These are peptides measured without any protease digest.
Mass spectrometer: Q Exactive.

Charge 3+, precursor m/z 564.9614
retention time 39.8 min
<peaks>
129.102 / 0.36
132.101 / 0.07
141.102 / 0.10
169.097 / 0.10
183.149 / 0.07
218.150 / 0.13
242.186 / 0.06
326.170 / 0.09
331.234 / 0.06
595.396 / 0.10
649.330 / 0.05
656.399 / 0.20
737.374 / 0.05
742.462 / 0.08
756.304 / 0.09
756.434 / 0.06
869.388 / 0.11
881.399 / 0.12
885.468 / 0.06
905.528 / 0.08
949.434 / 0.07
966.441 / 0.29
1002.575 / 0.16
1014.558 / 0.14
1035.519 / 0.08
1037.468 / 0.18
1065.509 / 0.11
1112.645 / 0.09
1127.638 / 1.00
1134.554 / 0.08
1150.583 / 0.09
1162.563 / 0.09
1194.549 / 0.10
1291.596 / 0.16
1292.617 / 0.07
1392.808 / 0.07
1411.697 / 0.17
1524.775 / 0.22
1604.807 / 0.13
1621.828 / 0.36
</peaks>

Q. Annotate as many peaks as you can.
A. a2 (141.102); b2 (169.097); y2 (218.150); internal PVE (326.170); y3 (331.234); y11 2+ (649.330); y6 (656.399); internal PINFHQ (737.374); y8 (885.468); b9 (1037.468); y10 (1150.583); y12 (1411.697); y13 (1524.775); y14-NH3 (1604.807); y14 (1621.828)

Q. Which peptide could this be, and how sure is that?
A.
1. APINFHQNDPVEIKA | very high, 99%
Probable second peptide in the scan: KPYFPPRIL (2+), giving y1 (132.101); y5 (595.396); y6 (742.462); y7 (905.528); y8 (1002.575)